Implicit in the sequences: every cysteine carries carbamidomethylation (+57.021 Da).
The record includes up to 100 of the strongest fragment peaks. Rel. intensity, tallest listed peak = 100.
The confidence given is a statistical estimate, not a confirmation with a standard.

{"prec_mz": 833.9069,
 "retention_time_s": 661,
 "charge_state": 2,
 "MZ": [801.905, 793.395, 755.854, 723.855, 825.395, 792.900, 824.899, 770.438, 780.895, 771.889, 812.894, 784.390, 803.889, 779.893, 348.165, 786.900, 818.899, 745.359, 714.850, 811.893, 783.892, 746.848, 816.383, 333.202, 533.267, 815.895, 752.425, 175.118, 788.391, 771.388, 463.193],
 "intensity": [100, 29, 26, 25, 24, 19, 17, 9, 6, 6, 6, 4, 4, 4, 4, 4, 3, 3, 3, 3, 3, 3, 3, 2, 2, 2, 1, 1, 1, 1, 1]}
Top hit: RM[+15.9949]FGGPGTASRPSSSR
Probability: 60%
Precursor neutral mass: 1665.799 Da
Explained peaks:
* 175.118 = y1
* 533.267 = y5
* 723.855 = y15-CH4SO++
* 746.848 = b15++
* 755.854 = y15++
* 801.905 = precursor-CH4SO++
* 824.899 = precursor-H2O++
* 825.395 = precursor-NH3++

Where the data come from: Sample: Homo sapiens. Sample details: material: right atrium biopsy; clinical group: mitral valve regurgitation; fraction: 12. The digesting enzyme was trypsin. Data were collected with HCD fragmentation on Q Exactive.